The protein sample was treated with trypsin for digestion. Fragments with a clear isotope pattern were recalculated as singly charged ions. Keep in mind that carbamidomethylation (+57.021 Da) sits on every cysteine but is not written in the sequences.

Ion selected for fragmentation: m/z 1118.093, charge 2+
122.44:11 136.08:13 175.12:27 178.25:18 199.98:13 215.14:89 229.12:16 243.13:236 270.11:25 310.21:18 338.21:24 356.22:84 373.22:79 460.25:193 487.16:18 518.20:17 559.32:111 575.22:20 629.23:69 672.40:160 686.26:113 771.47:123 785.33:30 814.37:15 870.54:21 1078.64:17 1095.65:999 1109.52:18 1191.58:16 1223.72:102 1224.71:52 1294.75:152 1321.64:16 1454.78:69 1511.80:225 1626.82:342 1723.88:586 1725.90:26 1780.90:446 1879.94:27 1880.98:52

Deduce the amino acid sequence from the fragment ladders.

The precursor at m/z 1118.093 with charge 2+ has a neutral mass of 2234.171 Da.

y ions, from the C-terminus, starting at water plus a proton (19.018):
y1 175.12: +156.10 = R
y3 373.22: +198.10 = a gap, perhaps P + T
y4 460.25: +87.03 = S
y5 559.32: +99.07 = V
y6 672.40: +113.08 = L/I
y7 771.47: +99.07 = V
y8 870.54: +99.07 = V
y10 1095.65: +225.11 = a gap, perhaps P + Q
y11 1223.72: +128.07 = Q
y12 1294.75: +71.03 = A
y13 1454.78: +160.03 = C(+57.02)
y14 1511.80: +57.02 = G
y15 1626.82: +115.02 = a gap consistent with D
y16 1723.88: +97.06 = P
y17 1780.90: +57.02 = G
Delta (MH+ - last y): 454.28 = an unresolved gap

b series | from N-terminus | start H+ (1.007):
b2 243.13: +242.12 = a gap, perhaps E + L/I, or K + N
b3 356.22: +113.09 = L/I

Joining the ladders at b 356.22 and y 1780.90: 99.07 = V

From these steps alone: [242.12]LVGP[115.02]GCAQ[225.11]VVLVS[198.10]R. Leu and Ile weigh the same, so both are written L.

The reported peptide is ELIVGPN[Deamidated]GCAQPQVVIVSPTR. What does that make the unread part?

242.12 Da is EL, whose residues add up to 242.127.
115.02 Da is N[Deamidated], whose residues add up to 115.027.
225.11 Da is PQ, whose residues add up to 225.111.
198.10 Da is PT, whose residues add up to 198.100.
Total: 2234.173 Da calculated, 2234.171 Da from the precursor.

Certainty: 99%
Peaks accounted for:
y10+	1095.65
y16+	1723.88
y17+	1780.90
y15+	1626.82
b2+	243.13
y14+	1511.80
y4+	460.25
y6+	672.40
y12+	1294.75
y7+	771.47
y5+	559.32
y11+	1223.72
a2+	215.14
b3+	356.22
y3+	373.22
y13+	1454.78
int(PN[Deamidated]GCAQ)	629.23
y1+	175.12
int(GPN[Deamidated])	270.11
b3-H2O+	338.21
y8+	870.54